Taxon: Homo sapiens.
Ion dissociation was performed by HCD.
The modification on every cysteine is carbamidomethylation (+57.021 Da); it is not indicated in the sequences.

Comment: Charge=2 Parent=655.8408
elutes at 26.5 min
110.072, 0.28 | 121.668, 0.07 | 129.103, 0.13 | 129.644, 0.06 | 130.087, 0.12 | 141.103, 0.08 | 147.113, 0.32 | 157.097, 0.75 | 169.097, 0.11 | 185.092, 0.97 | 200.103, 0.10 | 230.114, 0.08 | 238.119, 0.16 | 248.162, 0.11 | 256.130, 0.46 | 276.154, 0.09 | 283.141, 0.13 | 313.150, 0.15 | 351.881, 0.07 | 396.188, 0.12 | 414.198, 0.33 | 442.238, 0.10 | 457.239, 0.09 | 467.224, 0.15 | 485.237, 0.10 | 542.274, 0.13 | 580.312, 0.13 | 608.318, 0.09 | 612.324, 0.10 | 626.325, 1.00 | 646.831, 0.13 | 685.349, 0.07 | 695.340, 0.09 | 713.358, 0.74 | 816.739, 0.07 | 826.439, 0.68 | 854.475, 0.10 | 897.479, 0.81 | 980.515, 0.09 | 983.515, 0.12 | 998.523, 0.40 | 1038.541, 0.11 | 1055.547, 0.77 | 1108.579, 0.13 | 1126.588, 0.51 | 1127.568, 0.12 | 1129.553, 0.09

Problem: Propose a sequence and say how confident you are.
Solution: SPAGTALSPSGHTK
How sure: 99%

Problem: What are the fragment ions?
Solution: 626.325 is y6, 185.092 is b2, 897.479 is y9, 1055.547 is y11, 157.097 is a2, 713.358 is y7, 826.439 is y8, 1126.588 is y12, 256.130 is b3, 998.523 is y10, 414.198 is b5, 147.113 is y1, 110.072 is imm(H), 238.119 is b3-H2O, 313.150 is b4, 467.224 is b6-H2O, 129.103 is y1-H2O, 646.831 is parent-H2O^2+, 1108.579 is y12-H2O, 580.312 is b7-H2O, 130.087 is y1-NH3, 396.188 is b5-H2O, 248.162 is y2, 169.097 is internal-PA, 612.324 is y13^2+, 485.237 is b6, 442.238 is y4, 457.239 is a6, 980.515 is y10-H2O, 695.340 is y7-H2O, 608.318 is y6-H2O, 230.114 is internal-AGT, 141.103 is internal-PA-CO, 685.349 is b8

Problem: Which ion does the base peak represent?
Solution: The identity of the m/z 626.325 peak is y6: the last 6 residues (PSGHTK), charge 1+.

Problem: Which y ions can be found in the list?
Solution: y1, y2, y4, y6, y7, y8, y9, y10, y11, y12 and y13.